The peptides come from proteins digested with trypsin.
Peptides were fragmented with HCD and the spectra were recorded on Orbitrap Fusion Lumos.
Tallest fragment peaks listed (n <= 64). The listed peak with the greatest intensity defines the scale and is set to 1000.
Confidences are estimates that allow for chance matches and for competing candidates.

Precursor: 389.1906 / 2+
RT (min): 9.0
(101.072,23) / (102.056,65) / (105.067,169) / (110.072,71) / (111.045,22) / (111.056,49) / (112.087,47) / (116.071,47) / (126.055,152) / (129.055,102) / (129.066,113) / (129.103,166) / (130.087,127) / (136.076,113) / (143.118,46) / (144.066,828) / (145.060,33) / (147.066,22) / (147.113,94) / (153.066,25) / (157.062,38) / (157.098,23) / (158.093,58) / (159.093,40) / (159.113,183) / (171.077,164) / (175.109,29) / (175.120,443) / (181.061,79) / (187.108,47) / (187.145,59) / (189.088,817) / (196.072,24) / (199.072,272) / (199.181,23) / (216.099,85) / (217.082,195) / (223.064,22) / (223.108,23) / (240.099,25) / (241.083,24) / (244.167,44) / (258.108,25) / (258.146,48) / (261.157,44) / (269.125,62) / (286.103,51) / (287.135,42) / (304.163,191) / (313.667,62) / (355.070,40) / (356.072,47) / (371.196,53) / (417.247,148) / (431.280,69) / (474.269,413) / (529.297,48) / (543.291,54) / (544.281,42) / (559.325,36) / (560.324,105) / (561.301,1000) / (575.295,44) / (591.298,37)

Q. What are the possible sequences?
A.
#1 DTSGLER (confidence 99%)

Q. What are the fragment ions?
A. 561.301 [y5+], 189.088 [a2+], 175.120 [y1+], 474.269 [y4+], 199.072 [b2-H2O+], 217.082 [b2+], 304.163 [y2+], 417.247 [y3+], 102.056 [imm(E)], 158.093 [y1-NH3+], 543.291 [y5-H2O+], 286.103 [b3-H2O+], 258.146 [int. SGL], 112.087 [imm(R-NH3)], 287.135 [y2-NH3+], 145.060 [int. SG]

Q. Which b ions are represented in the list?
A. b2.

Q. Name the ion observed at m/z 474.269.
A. The peak at m/z 474.269 comes from y4+, that is, the last 4 residues (GLER), charge 1+.

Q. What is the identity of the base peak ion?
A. The annotation at m/z 561.301 is y5+, which stands for the last 5 residues (SGLER), charge 1+.